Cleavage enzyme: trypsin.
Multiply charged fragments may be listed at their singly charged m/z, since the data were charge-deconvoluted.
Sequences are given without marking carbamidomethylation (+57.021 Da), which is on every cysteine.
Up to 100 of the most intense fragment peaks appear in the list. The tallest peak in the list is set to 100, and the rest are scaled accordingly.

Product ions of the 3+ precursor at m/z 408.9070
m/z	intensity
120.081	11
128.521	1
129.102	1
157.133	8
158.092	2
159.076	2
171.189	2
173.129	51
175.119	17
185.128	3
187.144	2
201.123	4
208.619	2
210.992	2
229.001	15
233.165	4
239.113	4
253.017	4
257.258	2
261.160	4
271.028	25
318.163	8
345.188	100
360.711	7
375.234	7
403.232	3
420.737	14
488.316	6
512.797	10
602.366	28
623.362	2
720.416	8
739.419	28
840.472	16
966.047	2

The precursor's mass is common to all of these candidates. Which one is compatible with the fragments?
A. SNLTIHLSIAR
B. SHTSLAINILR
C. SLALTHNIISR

Candidate C, SLALTHNIISR.

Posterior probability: 99%
Explained peaks:
157.133  internal LA-28
158.092  y1-17
173.129  a2
175.119  y1
185.128  internal LA
201.123  b2
239.113  internal TH
375.234  y3
403.232  parent-17(3+)
420.737  y7(2+)
488.316  y4
512.797  y9(2+)
602.366  y5
739.419  y6
840.472  y7